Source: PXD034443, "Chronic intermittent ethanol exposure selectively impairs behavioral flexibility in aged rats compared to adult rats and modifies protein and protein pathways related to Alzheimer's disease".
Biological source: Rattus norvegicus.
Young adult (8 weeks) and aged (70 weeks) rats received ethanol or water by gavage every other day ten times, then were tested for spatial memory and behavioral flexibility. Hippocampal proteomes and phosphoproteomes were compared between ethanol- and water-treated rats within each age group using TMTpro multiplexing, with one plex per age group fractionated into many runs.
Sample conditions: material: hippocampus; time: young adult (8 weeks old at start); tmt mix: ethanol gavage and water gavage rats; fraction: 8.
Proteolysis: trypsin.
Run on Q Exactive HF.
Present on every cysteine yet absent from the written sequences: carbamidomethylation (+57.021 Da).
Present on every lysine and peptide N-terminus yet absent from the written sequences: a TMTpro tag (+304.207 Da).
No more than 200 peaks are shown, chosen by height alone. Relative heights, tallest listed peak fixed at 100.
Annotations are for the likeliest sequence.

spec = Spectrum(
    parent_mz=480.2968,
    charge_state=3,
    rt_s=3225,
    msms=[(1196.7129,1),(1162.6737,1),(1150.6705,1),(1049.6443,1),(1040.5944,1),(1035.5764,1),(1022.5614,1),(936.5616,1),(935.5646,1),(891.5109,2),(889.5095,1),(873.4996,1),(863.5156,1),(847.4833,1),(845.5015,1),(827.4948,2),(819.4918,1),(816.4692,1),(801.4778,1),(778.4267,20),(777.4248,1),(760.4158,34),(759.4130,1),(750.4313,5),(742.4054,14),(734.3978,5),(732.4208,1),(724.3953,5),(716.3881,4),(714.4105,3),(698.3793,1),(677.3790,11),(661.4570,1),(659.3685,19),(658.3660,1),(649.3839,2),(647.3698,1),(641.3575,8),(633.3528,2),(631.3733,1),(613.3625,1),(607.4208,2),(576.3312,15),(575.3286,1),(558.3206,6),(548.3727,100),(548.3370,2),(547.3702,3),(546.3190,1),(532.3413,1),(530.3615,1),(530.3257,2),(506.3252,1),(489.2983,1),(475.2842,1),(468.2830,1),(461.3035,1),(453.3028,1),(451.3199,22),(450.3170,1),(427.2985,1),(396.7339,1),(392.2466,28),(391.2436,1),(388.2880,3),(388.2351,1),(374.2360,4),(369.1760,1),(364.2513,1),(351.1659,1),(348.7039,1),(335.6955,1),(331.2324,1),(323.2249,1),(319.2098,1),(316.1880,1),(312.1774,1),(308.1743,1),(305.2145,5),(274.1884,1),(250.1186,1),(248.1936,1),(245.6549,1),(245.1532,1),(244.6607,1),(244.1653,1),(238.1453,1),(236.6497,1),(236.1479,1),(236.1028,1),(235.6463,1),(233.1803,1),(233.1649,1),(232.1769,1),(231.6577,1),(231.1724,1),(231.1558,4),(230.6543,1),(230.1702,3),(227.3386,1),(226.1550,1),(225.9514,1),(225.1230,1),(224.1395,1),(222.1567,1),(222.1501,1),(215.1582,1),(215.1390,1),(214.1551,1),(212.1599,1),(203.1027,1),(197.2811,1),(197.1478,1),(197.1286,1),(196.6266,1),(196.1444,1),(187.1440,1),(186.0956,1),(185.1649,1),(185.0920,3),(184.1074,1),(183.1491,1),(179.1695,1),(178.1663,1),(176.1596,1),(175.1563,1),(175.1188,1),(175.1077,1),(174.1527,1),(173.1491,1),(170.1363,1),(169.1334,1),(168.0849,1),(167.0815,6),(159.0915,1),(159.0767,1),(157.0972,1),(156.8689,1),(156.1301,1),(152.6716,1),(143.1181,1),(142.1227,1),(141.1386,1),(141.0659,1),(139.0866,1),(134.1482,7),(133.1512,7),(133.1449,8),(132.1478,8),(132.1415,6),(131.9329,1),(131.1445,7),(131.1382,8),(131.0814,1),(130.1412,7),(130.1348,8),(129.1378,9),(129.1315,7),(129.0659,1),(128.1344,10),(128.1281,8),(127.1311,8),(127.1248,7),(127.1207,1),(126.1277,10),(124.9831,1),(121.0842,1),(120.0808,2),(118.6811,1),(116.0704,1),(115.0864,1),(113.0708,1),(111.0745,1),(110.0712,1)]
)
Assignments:
  451.3199 y1
  548.3727 y2
  661.4570 y3
  331.2324 y3++
  392.2466 b1
  489.2983 b2
  576.3312 b3
  677.3790 b4
  778.4267 b5
  891.5109 b6
  530.3615 y2-H2O
  558.3206 b3-H2O
  659.3685 b4-H2O
  760.4158 b5-H2O
  873.4996 b6-H2O
  364.2513 a1
  461.3035 a2
  548.3370 a3
  649.3839 a4
  750.4313 a5
  863.5156 a6
  157.0972 internal PS-CO
  167.0815 internal PS-H2O
  175.1077 internal TT-CO
  185.0920 internal PS
  187.1440 internal TL-CO
  197.1286 internal TL-H2O
  203.1027 internal TT
  215.1390 internal TL
  316.1880 internal TTL
  305.2145 tag ion
  126.1277 reporter ion
  127.1207 reporter ion
  127.1248 reporter ion
  127.1311 reporter ion
  128.1281 reporter ion
  128.1344 reporter ion
  129.1315 reporter ion
  129.1378 reporter ion
  130.1348 reporter ion
  130.1412 reporter ion
  131.1382 reporter ion
  131.1445 reporter ion
  132.1415 reporter ion
  132.1478 reporter ion
  133.1449 reporter ion
  133.1512 reporter ion
  134.1482 reporter ion
  168.0849 internal PS-H2O M+1
  186.0956 internal PS M+1
Putative peptide: SPSTTLPK [0.99]
Modified residues: only the fixed ones | Monoisotopic mass: 1437.8688 Da | Precursor mass error: -0.2 ppm | Explained intensity: 79% | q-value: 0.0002 | Protein's organism: Rattus norvegicus | Residues whose order the peaks leave open: none